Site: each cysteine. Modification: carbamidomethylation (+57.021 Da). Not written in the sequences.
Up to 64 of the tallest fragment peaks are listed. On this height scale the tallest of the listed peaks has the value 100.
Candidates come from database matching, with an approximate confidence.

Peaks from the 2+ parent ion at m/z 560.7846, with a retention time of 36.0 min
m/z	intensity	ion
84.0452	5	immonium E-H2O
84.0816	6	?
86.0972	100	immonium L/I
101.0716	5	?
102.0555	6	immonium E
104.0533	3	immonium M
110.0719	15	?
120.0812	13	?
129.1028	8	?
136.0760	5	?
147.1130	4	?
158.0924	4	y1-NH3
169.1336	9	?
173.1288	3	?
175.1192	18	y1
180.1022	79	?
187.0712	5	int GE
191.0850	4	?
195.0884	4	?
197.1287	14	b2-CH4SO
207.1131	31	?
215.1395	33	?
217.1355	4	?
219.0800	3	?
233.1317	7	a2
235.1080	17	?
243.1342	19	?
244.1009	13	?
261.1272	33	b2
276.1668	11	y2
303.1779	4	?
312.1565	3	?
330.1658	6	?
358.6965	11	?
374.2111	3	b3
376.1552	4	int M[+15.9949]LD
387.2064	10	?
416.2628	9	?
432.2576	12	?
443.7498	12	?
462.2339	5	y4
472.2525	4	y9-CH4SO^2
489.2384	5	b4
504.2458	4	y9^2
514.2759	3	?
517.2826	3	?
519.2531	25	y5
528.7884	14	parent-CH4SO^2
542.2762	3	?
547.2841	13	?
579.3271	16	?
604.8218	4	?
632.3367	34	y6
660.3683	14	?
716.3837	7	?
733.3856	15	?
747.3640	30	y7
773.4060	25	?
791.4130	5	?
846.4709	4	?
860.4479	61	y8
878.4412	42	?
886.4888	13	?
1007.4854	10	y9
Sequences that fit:
1) LM[+15.9949]LDLGGETR (strong, 90%)
Theoretical neutral mass: 1119.5594 Da | Mass error: -4.2 ppm | Explained intensity: 44% | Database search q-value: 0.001 | Source protein: Methionine--tRNA ligase (metG, Q7N6J6) | Location: 599-608 | Order not fixed by the main ion series: G7-E8

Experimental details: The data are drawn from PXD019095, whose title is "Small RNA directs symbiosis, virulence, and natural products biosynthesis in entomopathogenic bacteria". The biological source of the sample is Photorhabdus laumondii. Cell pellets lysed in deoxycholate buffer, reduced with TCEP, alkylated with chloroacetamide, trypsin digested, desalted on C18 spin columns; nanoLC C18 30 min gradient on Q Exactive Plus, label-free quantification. Cleaved with trypsin.